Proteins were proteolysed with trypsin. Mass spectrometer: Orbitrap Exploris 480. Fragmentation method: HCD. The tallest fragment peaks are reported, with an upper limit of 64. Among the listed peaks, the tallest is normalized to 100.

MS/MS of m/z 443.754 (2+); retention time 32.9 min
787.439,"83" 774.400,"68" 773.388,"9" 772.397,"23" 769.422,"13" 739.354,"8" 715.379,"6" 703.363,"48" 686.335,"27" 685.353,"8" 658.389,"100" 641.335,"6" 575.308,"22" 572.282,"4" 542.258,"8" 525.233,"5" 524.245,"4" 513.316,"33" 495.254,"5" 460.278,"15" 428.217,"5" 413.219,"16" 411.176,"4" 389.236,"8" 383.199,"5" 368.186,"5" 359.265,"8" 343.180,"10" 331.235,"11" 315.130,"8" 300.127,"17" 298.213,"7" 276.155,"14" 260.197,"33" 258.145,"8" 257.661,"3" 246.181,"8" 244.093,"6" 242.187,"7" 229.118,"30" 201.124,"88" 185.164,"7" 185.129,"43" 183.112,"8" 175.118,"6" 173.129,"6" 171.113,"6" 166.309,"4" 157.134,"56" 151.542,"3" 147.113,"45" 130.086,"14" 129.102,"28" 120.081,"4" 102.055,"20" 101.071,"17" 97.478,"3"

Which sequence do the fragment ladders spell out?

Taking the precursor at m/z 443.754 with its charge of 2+, we get a neutral mass of 885.493 Da.

With water plus a proton (19.018) as the starting point, the y ladder from the C-terminus reads:
y1 147.113: +128.095 = K
y2 246.181: +99.068 = V
y3 359.265: +113.084 = L/I
y? 658.389: +299.124 = a stretch of undetermined residues
y? 787.439: +129.050 = E
Last y ion to whole peptide (MH+): 99.06 = V

Sequence with mass gaps: VE<gap 299.124>LVK. Leu and Ile weigh the same, so both are written L.

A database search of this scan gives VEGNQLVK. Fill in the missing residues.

299.124 = GNQ (calculated 299.123)
Whole peptide: calculated 885.492 Da, measured 885.493.

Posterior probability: 95%
Peaks accounted for:
101.071: imm. Q
102.055: imm. E
129.102: y1-H2O
130.086: y1-NH3
147.113: y1
201.124: a2
229.118: b2
246.181: y2
258.145: a3
359.265: y3
658.389: y6
769.422: y7-H2O
787.439: y7